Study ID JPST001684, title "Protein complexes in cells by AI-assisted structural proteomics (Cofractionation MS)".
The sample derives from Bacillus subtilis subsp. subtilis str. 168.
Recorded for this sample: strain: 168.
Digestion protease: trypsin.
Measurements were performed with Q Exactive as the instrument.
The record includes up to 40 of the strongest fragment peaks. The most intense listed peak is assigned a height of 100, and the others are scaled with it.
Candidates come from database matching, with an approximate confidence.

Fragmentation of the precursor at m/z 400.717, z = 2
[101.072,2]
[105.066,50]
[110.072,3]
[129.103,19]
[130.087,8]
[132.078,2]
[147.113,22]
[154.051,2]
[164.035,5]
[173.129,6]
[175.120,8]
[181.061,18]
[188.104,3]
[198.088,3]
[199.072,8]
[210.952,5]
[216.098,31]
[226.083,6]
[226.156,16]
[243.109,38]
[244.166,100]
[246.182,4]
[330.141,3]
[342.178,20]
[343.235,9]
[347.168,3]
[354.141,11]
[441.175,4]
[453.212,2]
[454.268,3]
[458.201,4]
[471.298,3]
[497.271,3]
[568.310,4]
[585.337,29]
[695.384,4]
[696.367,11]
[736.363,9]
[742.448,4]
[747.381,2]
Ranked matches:
  SQNQVPK	0.99
Chemical formula: C33H57N11O12 | Monoisotopic mass: 799.4188 Da | Bond coverage: 5 of 6 | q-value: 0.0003 | From protein: Ribonucleoside-diphosphate reductase subunit alpha (nrdE, P50620) | Location: 2-8 | Organism: Bacillus subtilis | Precursor neutral mass: 799.419 Da
Peak annotations:
imm(Q)	101.072
y1-H2O	129.103
y1-NH3	130.087
y1	147.113
a2	188.104
b2-H2O	198.088
b2-NH3	199.072
b2	216.098
y2-H2O	226.156
internal-QN	243.109
y2	244.166
b3	330.141
internal-NQV	342.178
y3	343.235
b4-NH3	441.175
y4-NH3	454.268
b4	458.201
y4	471.298
y5-NH3	568.310
y5	585.337
y6-NH3	696.367